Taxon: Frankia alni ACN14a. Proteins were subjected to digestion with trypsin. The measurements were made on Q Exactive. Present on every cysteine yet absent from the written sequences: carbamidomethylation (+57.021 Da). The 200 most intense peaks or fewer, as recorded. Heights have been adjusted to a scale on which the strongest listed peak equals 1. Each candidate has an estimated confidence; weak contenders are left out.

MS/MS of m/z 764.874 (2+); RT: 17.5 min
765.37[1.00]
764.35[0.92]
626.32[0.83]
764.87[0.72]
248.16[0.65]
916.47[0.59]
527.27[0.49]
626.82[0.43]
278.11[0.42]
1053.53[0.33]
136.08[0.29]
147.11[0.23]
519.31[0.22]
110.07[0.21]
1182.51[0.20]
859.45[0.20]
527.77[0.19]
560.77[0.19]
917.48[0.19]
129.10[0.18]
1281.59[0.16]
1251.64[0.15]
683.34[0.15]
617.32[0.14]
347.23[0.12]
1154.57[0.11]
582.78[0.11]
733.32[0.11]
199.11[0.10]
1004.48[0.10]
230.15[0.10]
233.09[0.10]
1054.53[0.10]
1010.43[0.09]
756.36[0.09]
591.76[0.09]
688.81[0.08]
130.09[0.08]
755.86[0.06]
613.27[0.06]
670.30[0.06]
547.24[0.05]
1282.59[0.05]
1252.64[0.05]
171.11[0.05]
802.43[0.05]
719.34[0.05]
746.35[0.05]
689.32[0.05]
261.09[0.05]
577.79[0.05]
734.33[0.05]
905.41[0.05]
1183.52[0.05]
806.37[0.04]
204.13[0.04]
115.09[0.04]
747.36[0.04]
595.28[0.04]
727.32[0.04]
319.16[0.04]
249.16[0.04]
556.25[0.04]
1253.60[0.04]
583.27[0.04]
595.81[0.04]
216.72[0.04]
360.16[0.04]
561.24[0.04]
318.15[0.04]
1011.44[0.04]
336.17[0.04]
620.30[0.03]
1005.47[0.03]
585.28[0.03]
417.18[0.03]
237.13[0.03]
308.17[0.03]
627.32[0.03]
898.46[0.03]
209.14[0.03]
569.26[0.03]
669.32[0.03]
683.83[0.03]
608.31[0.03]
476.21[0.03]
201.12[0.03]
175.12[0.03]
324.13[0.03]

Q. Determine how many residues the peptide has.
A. Its length is 15 residues.

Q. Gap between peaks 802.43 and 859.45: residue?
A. Difference 57.02, in line with glycine (G) (residue mass 57.02).

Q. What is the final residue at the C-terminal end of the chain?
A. Lysine, K.

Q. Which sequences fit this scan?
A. YNPTHGGPADTAVTK - 0.99

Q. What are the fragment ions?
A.
* 147.11 = y1
* 248.16 = y2
* 347.23 = y3
* 519.31 = y5
* 802.43 = y8
* 859.45 = y9
* 916.47 = y10
* 1053.53 = y11
* 527.27 = y11 2+
* 1154.57 = y12
* 577.79 = y12 2+
* 1251.64 = y13
* 626.32 = y13 2+
* 683.34 = y14 2+
* 278.11 = b2
* 476.21 = b4
* 613.27 = b5
* 670.30 = b6
* 727.32 = b7
* 1010.43 = b10
* 556.25 = b11 2+
* 1182.51 = b12
* 591.76 = b12 2+
* 1281.59 = b13
* 129.10 = y1-H2O
* 130.09 = y1-NH3
* 230.15 = y2-H2O
* 617.32 = y6-NH3
* 898.46 = y10-H2O
* 261.09 = b2-NH3
* 806.37 = b8-H2O
* 547.24 = b11-H2O 2+
* 585.28 = a5
* 1253.60 = a13
* 755.86 = p-H2O 2+
* 756.36 = p-NH3 2+
* 764.87 = p 2+
* 171.11 = int AV
* 199.11 = int PT
* 201.12 = int VT
* 318.15 = int PTH-H2O
* 336.17 = int PTH
* 110.07 = immonium H
* 136.08 = immonium Y
* 249.16 = y2 13C
* 527.77 = y11 2+ 13C
* 626.82 = y13 2+ 13C
* 627.32 = y13 2+ 13C2
* 765.37 = p 2+ 13C
* 917.48 = y10 13C
* 1011.44 = b10 13C
* 1054.53 = y11 13C
* 1183.52 = b12 13C
* 1252.64 = y13 13C
* 1282.59 = b13 13C

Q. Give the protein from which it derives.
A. Phosphoglucomutase (pgm, Q0RPE8), residues 167 to 181.

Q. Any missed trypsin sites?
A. It has none.